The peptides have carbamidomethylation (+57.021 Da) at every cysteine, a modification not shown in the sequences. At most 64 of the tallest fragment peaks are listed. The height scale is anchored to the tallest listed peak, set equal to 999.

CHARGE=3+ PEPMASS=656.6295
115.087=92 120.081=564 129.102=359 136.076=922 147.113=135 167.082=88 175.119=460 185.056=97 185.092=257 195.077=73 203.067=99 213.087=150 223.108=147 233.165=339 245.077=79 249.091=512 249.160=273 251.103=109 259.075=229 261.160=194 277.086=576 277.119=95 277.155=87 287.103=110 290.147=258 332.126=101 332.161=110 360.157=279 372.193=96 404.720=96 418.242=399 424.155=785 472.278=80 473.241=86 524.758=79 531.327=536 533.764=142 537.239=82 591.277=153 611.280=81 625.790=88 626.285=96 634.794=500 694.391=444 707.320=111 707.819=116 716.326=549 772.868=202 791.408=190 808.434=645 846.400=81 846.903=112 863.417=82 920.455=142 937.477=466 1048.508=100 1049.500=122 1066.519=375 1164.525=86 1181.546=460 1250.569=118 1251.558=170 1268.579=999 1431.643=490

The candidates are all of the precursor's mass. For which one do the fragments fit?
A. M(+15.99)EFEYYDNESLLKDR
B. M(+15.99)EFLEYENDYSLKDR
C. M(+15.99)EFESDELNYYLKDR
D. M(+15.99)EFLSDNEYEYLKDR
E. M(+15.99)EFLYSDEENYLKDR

Best fit: E

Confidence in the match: 99%
Peaks accounted for: y1 at 175.119 | y2 at 290.147 | y3 at 418.242 | y4 at 531.327 | y5 at 694.391 | y6 at 808.434 | y6++ at 404.720 | y7 at 937.477 | y8 at 1066.519 | y8++ at 533.764 | y9 at 1181.546 | y9++ at 591.277 | y10 at 1268.579 | y10++ at 634.794 | y11 at 1431.643 | y11++ at 716.326 | y12++ at 772.868 | y13++ at 846.400 | b2 at 277.086 | b3 at 424.155 | b4 at 537.239 | y6-NH3 at 791.408 | y7-NH3 at 920.455 | y8-H2O at 1048.508 | y8-NH3 at 1049.500 | y8-H2O++ at 524.758 | y9-NH3 at 1164.525 | y10-H2O at 1250.569 | y10-NH3 at 1251.558 | y10-H2O++ at 625.790 | y10-NH3++ at 626.285 | y11-H2O++ at 707.320 | y11-NH3++ at 707.819 | b2-CH4SO at 213.087 | b2-H2O at 259.075 | b3-CH4SO at 360.157 | b4-CH4SO at 473.241 | a2 at 249.091 | int(SD-H2O) at 185.056 | int(SD) at 203.067 | int(YS-CO) at 223.108 | int(FL-CO) at 233.165 | int(DE) at 245.077 | int(LY-CO) at 249.160 | int(YS) at 251.103 | int(FL) at 261.160 | int(EF) at 277.119 | int(LY) at 277.155 | imm F at 120.081 | imm Y at 136.076 | y13++ 13C at 846.903